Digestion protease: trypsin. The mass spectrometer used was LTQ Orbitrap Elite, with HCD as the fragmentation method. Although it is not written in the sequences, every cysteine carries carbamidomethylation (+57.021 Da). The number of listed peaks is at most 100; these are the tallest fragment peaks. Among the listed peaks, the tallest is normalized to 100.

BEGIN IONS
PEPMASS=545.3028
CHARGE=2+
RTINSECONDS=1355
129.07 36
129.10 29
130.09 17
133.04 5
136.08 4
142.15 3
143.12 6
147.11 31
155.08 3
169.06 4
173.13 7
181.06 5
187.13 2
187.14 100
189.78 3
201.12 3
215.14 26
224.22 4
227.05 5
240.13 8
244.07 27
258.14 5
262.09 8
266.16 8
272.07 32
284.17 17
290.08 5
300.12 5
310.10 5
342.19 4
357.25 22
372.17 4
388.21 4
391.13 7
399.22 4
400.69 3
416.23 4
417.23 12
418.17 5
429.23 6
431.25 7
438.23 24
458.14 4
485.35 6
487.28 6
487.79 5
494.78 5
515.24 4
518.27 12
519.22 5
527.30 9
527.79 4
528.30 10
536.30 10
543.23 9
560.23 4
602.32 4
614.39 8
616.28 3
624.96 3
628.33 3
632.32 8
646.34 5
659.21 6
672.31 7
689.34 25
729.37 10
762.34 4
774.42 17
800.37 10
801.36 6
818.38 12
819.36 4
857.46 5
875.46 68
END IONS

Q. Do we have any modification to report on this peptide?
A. No modification to report.

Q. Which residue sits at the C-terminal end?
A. That is lysine (K).

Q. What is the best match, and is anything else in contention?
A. TLTCEKPIK
P(correct): 0.99

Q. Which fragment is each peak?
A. 187.14 [a2], 875.46 [y7], 272.07 [internal-CE-18], 147.11 [y1], 129.10 [y1-18], 244.07 [internal-TC-18], 215.14 [b2], 438.23 [y7(2+)], 357.25 [y3], 130.09 [y1-17], 774.42 [y6], 536.30 [precursor-18(2+)], 262.09 [internal-TC], 240.13 [internal-EK-18], 614.39 [y5], 391.13 [internal-TCE], 429.23 [y7-18(2+)], 485.35 [y4], 258.14 [internal-EK], 133.04 [imm. C(cam)], 494.78 [y8(2+)], 418.17 [internal-CEK], 857.46 [y7-18], 290.08 [internal-CE]

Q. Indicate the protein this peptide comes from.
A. Multimerin-1 (MMRN1, Q13201), residues 471 to 479.

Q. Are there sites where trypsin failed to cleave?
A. No.